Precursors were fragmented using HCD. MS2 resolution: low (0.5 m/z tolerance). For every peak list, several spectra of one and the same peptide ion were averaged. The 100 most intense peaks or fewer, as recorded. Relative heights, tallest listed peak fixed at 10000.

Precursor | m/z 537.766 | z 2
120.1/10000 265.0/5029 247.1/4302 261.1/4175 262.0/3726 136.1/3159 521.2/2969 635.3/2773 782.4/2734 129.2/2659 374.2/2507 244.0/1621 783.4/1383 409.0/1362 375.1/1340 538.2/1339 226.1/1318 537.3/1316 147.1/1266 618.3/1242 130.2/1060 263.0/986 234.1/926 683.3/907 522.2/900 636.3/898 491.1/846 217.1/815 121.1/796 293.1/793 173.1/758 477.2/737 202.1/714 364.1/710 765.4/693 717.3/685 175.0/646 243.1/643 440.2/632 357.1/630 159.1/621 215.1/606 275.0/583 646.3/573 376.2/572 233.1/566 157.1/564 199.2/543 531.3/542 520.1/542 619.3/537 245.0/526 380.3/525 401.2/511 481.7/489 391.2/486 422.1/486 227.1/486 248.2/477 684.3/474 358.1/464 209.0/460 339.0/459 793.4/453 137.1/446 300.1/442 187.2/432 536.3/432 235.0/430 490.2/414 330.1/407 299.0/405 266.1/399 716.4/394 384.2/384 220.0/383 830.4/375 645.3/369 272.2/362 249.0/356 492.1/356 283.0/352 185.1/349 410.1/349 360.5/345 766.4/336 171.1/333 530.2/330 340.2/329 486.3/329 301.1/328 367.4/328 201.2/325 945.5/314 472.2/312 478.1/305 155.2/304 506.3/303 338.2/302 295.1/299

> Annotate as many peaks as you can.
m/z 120.1: imm F
m/z 136.1: imm Y
m/z 147.1: y1
m/z 243.1: y2-H2O
m/z 244.0: y2-NH3
m/z 261.1: y2
m/z 265.0: a2
m/z 275.0: b2-H2O
m/z 293.1: b2
m/z 374.2: y3
m/z 422.1: b3-H2O
m/z 440.2: b3
m/z 521.2: y4
m/z 522.2: y4 M+1
m/z 618.3: y5-NH3
m/z 619.3: y5-NH3 M+1
m/z 635.3: y5
m/z 636.3: y5 M+1
m/z 683.3: b5-H2O
m/z 765.4: y6-NH3
m/z 766.4: y6-NH3 M+1
m/z 782.4: y6
m/z 783.4: y6 M+1
m/z 945.5: y7

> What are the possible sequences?
EYFNFLNK
ID confidence: very high

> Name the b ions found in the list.
b2 and b3.

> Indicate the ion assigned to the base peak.
Identity of m/z 120.1: imm F - the immonium ion of phenylalanine.

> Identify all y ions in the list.
y1, y2, y3, y4, y5, y6 and y7.

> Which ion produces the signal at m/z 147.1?
Ion y1 is the peak at m/z 147.1: the last residue (K), charge 1+.